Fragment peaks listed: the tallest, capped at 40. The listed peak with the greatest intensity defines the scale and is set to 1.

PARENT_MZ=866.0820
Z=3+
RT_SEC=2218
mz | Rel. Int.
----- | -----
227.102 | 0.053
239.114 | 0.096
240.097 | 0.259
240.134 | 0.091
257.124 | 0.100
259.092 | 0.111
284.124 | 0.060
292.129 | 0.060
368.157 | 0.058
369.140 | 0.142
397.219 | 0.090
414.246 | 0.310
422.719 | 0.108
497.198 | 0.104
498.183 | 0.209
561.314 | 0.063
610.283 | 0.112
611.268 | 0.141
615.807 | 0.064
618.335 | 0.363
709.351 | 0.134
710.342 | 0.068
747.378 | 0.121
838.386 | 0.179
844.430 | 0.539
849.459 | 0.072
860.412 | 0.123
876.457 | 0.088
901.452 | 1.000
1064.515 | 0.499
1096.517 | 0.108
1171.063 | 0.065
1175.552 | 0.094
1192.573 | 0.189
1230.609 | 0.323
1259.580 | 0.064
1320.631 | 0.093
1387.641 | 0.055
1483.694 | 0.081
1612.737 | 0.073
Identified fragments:
- 414.246: y4+
- 561.314: y5+ +F
- 618.335: y6+ +G
- 747.378: y7+ +E
- 844.430: y8+ +P
- 422.719: y8++
- 901.452: y9+ +G
- 1064.515: y10+ +Y
- 1192.573: y11+ +Q
- 1320.631: y12+ +Q
- 1483.694: y13+ +Y
- 1612.737: y14+ +E
- 257.124: b2+ +QQ
- 397.219: y4-NH3+
- 1175.552: y11-NH3+
- 239.114: b2-H2O+
- 240.097: b2-NH3+
- 368.157: b3-H2O+
- 369.140: b3-NH3+
- 497.198: b4-H2O+
- 498.183: b4-NH3+
- 610.283: b5-H2O+
- 611.268: b5-NH3+
- 709.351: b6-H2O+
- 710.342: b6-NH3+
- 838.386: b7-H2O+
- 1096.517: b9-NH3+
- 1259.580: b10-NH3+
- 1387.641: b11-NH3+
- 860.412: p-NH3+++
- 227.102: internal-PE
- 240.134: internal-PAA
- 259.092: internal-EE
- 284.124: internal-GPE
- 292.129: internal-YQ
Peptide matches:
1. QQEELVEKEYQQYGPEGFPAAR (prob. 0.99)
Chemical formula: C115H170N30O39 | Calculated mass: 2595.2241 Da | Cleavages seen: 12 of 21 | From protein: Altered inheritance of mitochondria protein 21 (CTHT_0042770, G0SAM1) | Location: 515-536 | Stretches of unproven order: E3-K8, P19-R22

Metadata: Derived from Thermochaetoides thermophila. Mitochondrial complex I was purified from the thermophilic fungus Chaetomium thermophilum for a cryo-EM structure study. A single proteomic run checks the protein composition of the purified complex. Experimental condition: material: purified mitochondrial complex I. Protease: trypsin. Fragmentation by HCD; spectra measured on Orbitrap Fusion Lumos.